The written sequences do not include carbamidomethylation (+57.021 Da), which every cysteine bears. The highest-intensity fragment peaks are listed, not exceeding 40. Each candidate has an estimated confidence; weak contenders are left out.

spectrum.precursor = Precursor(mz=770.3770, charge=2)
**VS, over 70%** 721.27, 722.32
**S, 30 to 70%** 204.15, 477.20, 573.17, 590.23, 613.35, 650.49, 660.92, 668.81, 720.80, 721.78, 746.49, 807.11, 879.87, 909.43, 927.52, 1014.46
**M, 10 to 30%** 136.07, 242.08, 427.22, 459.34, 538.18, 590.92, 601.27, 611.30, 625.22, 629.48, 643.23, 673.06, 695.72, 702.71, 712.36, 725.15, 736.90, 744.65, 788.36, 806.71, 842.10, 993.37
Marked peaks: y(2)+ +GK 204.15; y(4)+ +CL 477.20; y(5)+ +L 590.23; y(8)+ +SYS 927.52; y(9)+ +S 1014.46; y(14)++ 721.27; b(7)+ 613.35; y(4)-H2O+ 459.34; immonium Y 136.07
Best candidate: VPGSGQSSYSLCLGK
Est. probability: 0.90
Modified residues: only the fixed ones; Formula: C65H106N18O23S; Theoretical neutral mass: 1538.7399 Da; Share of listed intensity explained: 27%; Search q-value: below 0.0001; Organism: Trichodesmium erythraeum; Residues the ladder does not order: P2-Q6, S8-S10, C12-L13, G14-K15

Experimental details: The sample was taken from Trichodesmium erythraeum IMS101. Sample details: strain: IMS101. Proteins were digested with trypsin. The data come from Orbitrap Fusion. Fragment tolerance: 0.5 m/z.